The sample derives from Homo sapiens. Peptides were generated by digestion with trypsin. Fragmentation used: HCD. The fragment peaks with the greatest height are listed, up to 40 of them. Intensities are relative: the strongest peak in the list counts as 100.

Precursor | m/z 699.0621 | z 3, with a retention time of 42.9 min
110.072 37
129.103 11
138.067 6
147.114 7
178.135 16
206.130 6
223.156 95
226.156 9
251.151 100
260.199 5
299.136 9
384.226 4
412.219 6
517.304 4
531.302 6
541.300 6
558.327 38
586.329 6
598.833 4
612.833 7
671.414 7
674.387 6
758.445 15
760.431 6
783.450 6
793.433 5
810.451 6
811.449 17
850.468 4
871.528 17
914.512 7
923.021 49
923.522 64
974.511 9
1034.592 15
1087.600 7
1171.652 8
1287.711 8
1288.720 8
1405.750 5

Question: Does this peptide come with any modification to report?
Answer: Modifications to report: none.

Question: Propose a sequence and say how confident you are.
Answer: HLPKTISFHYLSLPSNLK
Conf.: 0.99

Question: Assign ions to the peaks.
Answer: b2 = 251.151; a2 = 223.156; y16++ iso1 = 923.522; y16++ = 923.021; y5 = 558.327; H immonium = 110.072; y8 = 871.528; y7 = 758.445; y9 = 1034.592; y1-H2O = 129.103; PK internal = 226.156; PSN internal = 299.136; y10 = 1171.652; y16-NH3++ = 914.512; y1 = 147.114; y6 = 671.414; b10++ = 612.833; y14++ = 810.451; y10++ = 586.329; y5-NH3 = 541.300; PKTISF internal = 674.387; b9++ = 531.302; LPSN internal = 412.219; y12 = 1405.750; y2 = 260.199